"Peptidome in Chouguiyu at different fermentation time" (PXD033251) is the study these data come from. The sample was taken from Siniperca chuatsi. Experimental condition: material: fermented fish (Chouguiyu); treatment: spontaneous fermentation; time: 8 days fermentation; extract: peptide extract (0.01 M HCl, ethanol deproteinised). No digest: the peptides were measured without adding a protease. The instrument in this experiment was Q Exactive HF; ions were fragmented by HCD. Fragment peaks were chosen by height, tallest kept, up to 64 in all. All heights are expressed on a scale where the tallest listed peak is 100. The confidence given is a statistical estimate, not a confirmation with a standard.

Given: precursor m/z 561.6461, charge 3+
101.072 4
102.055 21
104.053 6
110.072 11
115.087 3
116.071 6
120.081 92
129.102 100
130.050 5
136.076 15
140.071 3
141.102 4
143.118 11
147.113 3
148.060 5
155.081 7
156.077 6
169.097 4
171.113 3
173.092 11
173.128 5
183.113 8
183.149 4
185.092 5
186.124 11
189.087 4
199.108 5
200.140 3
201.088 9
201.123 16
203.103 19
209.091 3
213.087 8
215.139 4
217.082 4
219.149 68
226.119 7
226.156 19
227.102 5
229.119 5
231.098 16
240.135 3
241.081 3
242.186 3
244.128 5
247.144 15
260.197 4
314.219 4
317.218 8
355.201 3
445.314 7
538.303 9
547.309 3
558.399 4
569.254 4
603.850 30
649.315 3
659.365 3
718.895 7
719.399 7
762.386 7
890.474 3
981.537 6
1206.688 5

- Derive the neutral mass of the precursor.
  In daltons, 1681.916, from (m/z − 1.00728) × 3.

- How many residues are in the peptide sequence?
  Peptide length = 14 residues.

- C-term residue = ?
  L/I (leucine or isoleucine).

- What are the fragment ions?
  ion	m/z
y2	260.197
y3	317.218
y4	445.314
y5	558.399
y8	981.537
y10	1206.688
y10^2+	603.850
y12^2+	718.895
b2	247.144
y2-H2O	242.186
y11-H2O^2+	659.365
a2	219.149
internal KGK	314.219
internal EPK	355.201
internal PKEMYL	762.386
E immonium	102.055
M immonium	104.053
F immonium	120.081
Y immonium	136.076
y12^2+ iso1	719.399

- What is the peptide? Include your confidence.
  FVTEPKEMYLKGKL
Conf.: 0.99